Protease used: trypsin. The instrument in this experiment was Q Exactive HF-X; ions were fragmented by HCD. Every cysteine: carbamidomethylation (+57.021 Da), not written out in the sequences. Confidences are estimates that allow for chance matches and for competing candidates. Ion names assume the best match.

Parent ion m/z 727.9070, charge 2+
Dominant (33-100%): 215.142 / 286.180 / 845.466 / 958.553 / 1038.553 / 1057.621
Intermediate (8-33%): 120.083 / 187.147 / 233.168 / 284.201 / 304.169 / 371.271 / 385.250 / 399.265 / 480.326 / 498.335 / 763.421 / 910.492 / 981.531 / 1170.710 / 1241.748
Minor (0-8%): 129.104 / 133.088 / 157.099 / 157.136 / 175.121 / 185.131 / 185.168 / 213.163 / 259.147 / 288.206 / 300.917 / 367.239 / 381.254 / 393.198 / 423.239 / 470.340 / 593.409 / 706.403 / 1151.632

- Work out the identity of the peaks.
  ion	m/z
y1	175.121
y3	393.198
y6	706.403
y7	763.421
y8	910.492
y9	981.531
y10	1038.553
y11	1151.632
b2	157.099
b3	304.169
a2	129.104
imm. F	120.083

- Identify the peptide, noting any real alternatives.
  #1 GVFIGAFGSLLSMR 99%

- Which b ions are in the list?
  b2 and b3.